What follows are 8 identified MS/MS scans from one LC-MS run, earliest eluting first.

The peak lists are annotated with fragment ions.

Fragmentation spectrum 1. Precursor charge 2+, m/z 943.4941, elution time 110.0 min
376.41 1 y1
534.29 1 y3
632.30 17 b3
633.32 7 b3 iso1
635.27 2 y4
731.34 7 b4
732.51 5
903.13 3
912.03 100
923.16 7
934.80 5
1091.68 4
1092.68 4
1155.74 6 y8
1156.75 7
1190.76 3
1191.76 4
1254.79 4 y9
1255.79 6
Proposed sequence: (tmt)-TWDVPFM(ox)ETSAK(tmt)
Confidence: 90%

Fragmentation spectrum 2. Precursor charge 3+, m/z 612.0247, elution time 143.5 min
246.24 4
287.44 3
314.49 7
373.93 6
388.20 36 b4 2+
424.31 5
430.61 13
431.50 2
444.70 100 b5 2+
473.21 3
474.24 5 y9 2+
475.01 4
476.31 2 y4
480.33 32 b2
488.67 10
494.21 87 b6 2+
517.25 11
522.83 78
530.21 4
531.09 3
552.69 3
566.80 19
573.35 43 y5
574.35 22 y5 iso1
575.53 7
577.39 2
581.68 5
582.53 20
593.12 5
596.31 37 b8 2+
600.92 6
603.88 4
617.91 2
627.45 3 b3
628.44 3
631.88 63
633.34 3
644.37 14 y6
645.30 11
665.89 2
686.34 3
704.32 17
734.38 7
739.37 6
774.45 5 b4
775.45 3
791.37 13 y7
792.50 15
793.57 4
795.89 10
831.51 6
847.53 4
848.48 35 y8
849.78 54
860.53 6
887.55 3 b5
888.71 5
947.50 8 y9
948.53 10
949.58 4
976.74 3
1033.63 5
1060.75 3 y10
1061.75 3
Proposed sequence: (tmt)-LHFFLVGFAPLTSR
Confidence: 99%

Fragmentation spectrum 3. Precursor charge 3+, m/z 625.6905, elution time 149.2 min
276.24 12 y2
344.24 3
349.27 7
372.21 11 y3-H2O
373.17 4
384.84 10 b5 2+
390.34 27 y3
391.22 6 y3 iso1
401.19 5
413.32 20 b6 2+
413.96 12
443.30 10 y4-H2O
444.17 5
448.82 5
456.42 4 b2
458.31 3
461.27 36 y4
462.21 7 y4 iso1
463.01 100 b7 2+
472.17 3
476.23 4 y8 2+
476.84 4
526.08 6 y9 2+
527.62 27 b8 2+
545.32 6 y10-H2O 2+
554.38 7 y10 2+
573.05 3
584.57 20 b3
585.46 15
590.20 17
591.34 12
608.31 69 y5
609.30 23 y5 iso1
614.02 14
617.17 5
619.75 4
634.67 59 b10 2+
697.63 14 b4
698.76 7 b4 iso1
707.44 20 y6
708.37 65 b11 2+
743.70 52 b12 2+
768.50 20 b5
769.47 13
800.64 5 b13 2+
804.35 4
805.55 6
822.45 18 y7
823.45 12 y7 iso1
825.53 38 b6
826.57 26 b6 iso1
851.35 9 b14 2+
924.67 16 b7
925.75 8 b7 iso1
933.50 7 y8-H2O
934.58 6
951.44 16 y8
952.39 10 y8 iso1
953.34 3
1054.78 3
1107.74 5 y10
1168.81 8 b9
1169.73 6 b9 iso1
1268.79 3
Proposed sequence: (tmt)-LLQLAGVEDVFANTR
Confidence: 99%

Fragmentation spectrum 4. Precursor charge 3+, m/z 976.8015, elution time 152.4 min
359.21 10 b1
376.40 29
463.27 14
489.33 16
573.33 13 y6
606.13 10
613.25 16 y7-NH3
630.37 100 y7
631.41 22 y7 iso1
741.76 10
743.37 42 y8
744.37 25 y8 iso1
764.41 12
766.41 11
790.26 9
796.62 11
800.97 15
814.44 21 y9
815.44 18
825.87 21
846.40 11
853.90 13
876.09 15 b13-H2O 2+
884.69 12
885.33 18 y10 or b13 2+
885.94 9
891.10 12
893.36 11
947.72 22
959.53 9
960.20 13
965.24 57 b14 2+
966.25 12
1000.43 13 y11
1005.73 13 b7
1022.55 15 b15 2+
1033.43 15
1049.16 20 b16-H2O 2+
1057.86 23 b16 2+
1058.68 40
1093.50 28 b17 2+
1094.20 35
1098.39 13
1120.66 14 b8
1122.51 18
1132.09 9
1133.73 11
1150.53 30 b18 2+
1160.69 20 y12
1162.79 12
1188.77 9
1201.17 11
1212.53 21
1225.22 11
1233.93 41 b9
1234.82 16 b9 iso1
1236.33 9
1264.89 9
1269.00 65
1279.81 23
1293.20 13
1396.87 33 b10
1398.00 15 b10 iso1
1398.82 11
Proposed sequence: (tmt)-ELGFTLDDLYDQEC(cam)DAALGNGGLGR
Confidence: 99%

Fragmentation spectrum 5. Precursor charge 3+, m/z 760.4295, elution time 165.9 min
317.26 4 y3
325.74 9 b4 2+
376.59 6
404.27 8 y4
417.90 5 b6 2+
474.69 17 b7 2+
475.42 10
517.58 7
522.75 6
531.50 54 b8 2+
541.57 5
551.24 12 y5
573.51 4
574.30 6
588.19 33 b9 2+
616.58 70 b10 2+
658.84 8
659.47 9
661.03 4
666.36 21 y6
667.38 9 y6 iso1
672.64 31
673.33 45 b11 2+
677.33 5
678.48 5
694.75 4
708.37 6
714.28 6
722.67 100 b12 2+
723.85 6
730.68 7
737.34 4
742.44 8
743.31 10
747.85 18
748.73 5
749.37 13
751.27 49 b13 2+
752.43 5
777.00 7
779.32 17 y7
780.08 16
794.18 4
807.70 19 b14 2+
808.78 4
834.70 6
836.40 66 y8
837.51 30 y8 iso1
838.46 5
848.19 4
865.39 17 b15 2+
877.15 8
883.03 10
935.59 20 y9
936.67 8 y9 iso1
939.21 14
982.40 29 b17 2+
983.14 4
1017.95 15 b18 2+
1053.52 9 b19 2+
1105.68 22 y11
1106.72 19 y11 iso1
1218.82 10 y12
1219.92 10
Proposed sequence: (tmt)-APHDLANLLGLVGLDFSAAR
Confidence: 99%

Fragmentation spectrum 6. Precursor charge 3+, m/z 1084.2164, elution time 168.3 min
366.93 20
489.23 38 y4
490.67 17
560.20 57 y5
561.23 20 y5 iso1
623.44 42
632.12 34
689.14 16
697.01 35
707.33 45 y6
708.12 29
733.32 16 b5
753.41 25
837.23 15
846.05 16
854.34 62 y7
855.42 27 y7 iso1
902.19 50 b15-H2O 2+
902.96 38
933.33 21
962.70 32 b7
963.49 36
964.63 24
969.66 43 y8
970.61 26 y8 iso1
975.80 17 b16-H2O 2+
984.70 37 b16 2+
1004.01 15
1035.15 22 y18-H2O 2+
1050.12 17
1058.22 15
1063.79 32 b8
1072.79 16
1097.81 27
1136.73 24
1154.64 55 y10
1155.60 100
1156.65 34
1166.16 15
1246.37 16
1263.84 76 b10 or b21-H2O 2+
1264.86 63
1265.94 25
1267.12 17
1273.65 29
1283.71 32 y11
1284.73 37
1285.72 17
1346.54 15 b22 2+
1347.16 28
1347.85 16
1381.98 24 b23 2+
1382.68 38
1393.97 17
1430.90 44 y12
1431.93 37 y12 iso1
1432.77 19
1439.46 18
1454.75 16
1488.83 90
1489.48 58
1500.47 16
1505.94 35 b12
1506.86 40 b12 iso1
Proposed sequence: (tmt)-TLSTTTQTTVEIDSLFEGQDFFANVTR
Confidence: 99%

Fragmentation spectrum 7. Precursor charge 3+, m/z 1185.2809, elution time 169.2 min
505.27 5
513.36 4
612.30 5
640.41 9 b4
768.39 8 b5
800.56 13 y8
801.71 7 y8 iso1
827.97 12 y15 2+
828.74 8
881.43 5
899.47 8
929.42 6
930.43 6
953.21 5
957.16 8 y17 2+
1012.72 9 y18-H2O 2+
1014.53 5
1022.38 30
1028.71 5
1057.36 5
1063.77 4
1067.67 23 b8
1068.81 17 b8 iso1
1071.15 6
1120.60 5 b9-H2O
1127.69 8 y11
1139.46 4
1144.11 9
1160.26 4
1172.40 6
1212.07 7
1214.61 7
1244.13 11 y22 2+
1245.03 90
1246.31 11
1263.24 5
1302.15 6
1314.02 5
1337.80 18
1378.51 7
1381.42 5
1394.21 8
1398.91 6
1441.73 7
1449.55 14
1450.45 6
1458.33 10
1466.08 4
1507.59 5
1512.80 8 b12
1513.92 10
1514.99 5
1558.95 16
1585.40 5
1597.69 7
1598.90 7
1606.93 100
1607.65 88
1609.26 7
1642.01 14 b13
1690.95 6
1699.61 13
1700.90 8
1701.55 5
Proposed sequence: (tmt)-LPTVQIADAMQDEEERELEVVESSLPAAVR
Confidence: 90%

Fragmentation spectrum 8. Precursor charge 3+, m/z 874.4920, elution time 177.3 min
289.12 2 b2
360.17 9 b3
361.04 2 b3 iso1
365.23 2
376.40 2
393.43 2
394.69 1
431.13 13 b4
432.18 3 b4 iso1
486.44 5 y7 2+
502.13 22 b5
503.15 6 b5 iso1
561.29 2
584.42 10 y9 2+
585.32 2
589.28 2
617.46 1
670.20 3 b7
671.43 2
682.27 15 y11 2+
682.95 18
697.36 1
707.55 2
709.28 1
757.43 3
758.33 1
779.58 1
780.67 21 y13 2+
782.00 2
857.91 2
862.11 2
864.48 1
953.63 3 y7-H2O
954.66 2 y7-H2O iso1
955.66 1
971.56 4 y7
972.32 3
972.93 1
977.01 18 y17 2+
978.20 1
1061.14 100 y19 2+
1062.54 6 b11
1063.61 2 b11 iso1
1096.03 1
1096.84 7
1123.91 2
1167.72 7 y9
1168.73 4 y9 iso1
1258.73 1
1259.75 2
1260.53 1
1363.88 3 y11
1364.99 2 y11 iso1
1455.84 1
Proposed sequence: (ac)-MDAAAPAPVPVPVPVPVPDAAQLK(tmt)
Confidence: 90%

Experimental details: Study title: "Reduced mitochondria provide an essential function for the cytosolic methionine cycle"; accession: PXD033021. Species of origin: Paratrimastix pyriformis. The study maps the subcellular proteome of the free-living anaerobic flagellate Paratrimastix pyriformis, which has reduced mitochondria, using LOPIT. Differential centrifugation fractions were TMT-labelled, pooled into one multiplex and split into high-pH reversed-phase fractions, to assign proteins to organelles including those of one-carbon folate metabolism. Sample details: material: cells; tmt channels: differential centrifugation subcellular fractions (LOPIT). Protein digestion was performed with trypsin. Data were collected with CID fragmentation on Orbitrap Fusion. Fragments were measured at unit resolution, so match them within 0.5 m/z.